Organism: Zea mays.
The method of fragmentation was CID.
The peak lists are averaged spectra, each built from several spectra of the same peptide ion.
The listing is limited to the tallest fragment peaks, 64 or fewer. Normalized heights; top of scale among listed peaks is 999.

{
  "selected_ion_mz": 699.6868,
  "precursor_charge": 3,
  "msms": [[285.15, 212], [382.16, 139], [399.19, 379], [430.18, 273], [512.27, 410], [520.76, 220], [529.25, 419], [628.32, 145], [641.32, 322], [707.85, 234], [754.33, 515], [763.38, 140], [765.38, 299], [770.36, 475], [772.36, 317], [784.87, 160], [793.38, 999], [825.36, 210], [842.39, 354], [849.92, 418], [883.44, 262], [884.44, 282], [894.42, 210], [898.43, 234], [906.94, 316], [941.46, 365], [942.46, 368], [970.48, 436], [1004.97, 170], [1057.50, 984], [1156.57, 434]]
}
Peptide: VNANIGN[Deamidated]SAVVSSIEEEVHK (secure)
Monoisotopic mass: 2096.0386 Da
Backbone bonds with an ion: 11 of 19
Residues whose order the peaks leave open: V1-N2, G6-A9, E16-K20
Assigned peaks:
y5	641.32
y6	770.36
y7	883.44
y8	970.48
y9	1057.50
y9^2	529.25
y10	1156.57
y11^2	628.32
y15^2	793.38
y16^2	849.92
y17^2	906.94
y18^2	942.46
b3	285.15
b4	399.19
b5	512.27
b9	842.39
b10	941.46
y15-NH3^2	784.87
y17-NH3^2	898.43
b4-NH3	382.16
b8-NH3	754.33
b9-NH3	825.36
y7+i	884.44